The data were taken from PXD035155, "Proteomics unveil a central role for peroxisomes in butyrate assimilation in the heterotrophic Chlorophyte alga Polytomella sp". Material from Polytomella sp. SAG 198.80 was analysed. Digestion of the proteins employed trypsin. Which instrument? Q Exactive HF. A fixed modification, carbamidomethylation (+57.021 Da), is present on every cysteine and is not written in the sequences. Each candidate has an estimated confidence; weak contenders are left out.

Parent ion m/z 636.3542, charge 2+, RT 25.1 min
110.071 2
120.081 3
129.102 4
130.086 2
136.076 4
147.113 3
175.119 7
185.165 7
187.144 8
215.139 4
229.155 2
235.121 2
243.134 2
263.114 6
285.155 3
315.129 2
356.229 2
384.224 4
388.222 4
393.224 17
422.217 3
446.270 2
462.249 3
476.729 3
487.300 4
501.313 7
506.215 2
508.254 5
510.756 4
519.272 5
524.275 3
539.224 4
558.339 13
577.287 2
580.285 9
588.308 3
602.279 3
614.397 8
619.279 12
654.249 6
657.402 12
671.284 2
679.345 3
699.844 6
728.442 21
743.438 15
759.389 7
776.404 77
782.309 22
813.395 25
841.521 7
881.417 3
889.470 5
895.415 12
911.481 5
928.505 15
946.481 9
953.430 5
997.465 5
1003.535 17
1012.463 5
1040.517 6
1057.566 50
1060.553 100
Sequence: TIENAEIVNLR - high
Mods: none
Elemental formula: C54H94N16O19
Error: +4.5 ppm
Intensity explained: 20%
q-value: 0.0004
Observed mass: 1270.694 Da
Stretches of unproven order: T1-I2, N4-A5, V8-L10
Matched peaks: y9 (1057.566) | y8 (928.505) | y6 (743.438) | a2 (187.144) | y5 (614.397) | y1 (175.119) | y4 (501.313) | y9-NH3 (1040.517) | y8-NH3 (911.481) | b2 (215.139) | ENA internal (315.129)